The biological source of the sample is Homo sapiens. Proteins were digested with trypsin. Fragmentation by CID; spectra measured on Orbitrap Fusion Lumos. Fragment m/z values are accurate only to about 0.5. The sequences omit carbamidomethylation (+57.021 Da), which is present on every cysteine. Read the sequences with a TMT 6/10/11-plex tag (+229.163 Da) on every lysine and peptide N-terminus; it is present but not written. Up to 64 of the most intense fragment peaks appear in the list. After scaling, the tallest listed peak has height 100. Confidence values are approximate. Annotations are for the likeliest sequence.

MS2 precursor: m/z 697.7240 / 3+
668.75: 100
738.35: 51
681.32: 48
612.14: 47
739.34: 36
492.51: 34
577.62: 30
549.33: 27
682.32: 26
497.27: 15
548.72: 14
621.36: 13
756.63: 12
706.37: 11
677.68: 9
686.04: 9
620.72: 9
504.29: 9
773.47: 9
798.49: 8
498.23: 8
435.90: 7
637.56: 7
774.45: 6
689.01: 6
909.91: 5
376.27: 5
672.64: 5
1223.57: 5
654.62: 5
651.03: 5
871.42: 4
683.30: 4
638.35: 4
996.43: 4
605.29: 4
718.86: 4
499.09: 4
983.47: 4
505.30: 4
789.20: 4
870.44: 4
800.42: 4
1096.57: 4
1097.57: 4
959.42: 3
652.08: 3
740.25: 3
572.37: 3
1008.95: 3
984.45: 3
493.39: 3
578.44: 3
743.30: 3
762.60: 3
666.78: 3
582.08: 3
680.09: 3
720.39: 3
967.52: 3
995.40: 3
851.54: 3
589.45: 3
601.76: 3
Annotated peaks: 738.35 is y(8); 681.32 is y(7); 612.14 is b(11)-H2O^2; 492.51 is b(8)^2; 577.62 is b(10)^2; 682.32 is y(7) iso1; 497.27 is y(5); 548.72 is b(9)^2; 706.37 is b(13)^2; 677.68 is b(12)^2; 620.72 is b(11)^2; 983.47 is b(8); 870.44 is b(7); 1096.57 is b(9); 720.39 is y(8)-H2O; 995.40 is y(11); 851.54 is y(9)
Possible peptides:
  GPGGPFQLLGSLGPSPGPAR (90%)
PTMs: only the fixed ones; Monoisotopic mass: 2090.1476 Da; Intensity explained: 45%; Bond coverage: 8 of 19; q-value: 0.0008; Organism: Homo sapiens; Observed mass: 2090.150 Da